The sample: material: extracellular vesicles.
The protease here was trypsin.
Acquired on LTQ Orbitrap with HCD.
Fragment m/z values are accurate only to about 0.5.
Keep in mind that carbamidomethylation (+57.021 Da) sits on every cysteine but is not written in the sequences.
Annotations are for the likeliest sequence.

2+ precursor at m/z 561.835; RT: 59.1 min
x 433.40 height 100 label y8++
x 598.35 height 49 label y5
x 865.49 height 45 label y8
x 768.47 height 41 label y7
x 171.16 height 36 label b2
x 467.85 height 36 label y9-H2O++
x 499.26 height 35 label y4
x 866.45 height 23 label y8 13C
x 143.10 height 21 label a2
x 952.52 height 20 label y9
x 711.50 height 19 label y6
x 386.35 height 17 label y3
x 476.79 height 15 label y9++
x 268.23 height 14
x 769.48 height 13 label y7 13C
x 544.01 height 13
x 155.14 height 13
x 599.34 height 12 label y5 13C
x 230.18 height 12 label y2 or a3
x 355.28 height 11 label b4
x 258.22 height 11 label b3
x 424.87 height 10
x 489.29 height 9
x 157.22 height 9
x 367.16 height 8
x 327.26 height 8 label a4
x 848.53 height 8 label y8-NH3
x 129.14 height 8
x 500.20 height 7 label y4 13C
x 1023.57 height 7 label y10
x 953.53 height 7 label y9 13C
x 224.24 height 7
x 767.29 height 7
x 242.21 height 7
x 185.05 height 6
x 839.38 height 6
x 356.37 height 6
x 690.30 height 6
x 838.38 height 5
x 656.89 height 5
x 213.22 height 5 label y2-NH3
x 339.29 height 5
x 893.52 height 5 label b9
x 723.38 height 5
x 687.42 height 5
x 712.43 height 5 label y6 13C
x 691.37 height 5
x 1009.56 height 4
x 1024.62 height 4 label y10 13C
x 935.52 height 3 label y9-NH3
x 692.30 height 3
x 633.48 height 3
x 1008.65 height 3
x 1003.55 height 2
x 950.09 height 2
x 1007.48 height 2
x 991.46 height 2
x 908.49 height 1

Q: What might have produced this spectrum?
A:
#1 VASPGLVIRPN	99%

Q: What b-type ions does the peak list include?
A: b2, b3, b4 and b9.

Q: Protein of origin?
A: Sodium/potassium-transporting ATPase subunit beta (atp1b3a, Q8QHI1), residues 78 to 88.